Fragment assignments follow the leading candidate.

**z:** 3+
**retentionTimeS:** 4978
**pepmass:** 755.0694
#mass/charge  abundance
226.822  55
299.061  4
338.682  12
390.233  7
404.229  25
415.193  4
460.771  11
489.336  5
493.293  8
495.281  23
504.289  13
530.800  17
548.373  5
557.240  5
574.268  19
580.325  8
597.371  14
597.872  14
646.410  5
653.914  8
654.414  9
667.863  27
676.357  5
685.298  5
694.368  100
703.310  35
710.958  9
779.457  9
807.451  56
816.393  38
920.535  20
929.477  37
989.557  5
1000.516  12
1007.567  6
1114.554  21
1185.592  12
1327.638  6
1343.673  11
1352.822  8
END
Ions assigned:
* 493.293 = b2
* 557.240 = y5-NH3
* 574.268 = y5
* 580.325 = b3
* 676.357 = b4-H2O
* 685.298 = y6-H2O
* 694.368 = b4
* 703.310 = y6
* 779.457 = a5
* 807.451 = b5
* 816.393 = y7
* 920.535 = b6
* 929.477 = y8
* 989.557 = b7-H2O
* 1000.516 = y9
* 1007.567 = b7
* 1114.554 = y10
* 1185.592 = y11
* 1343.673 = y13
Match: (tmtpro)-STSNILSAANALIENNNGR (0.99)
Mods: a TMTpro tag on the N-terminus
Intensity explained: 60%
Residues the ladder does not order: S1-T2, N15-R19

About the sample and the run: The protein sample was treated with trypsin for digestion. The measurements were made on Orbitrap Fusion Lumos.